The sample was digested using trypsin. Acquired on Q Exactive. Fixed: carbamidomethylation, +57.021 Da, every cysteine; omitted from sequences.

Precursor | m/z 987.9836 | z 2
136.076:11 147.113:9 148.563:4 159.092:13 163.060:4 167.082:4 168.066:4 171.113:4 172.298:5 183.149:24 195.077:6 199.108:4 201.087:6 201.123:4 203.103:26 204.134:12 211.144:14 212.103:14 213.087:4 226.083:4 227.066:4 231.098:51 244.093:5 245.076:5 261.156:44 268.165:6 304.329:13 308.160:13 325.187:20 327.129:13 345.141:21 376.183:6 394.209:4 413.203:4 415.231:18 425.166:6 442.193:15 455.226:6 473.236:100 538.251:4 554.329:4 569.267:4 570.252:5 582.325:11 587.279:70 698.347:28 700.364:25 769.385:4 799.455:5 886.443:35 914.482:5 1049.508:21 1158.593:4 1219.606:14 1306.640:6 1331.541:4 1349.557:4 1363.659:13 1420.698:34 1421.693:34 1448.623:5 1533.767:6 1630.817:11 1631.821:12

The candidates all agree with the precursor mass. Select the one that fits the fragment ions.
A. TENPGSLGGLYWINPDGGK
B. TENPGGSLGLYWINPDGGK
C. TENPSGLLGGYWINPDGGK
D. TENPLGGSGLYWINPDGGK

D fits best. Matched b and y ions by option: 15 for A, 15 for B, 14 for C and 18 for D.

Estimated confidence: 99%
What each peak is: 473.236 = y5; 587.279 = y6; 231.098 = b2; 261.156 = y3; 886.443 = y8; 1421.693 = y14 M+1; 1420.698 = y14; 203.103 = a2; 700.364 = y7; 183.149 = int. PL-CO; 345.141 = b3; 1049.508 = y9; 325.187 = int. NPL; 442.193 = b4; 211.144 = int. PL; 1219.606 = y11; 212.103 = int. NP; 159.092 = imm W; 327.129 = b3-H2O; 1363.659 = y13; 1631.821 = y16 M+1; 204.134 = y2; 136.076 = imm Y; 1630.817 = y16; 147.113 = y1; 268.165 = int. PLG; 425.166 = b4-NH3; 376.183 = y4; 1306.640 = y12; 455.226 = y5-H2O; 1533.767 = y15; 570.252 = y6-NH3; 244.093 = int. EN; 171.113 = int. LG; 226.083 = int. EN-H2O; 569.267 = y6-H2O; 538.251 = b5-NH3; 213.087 = b2-H2O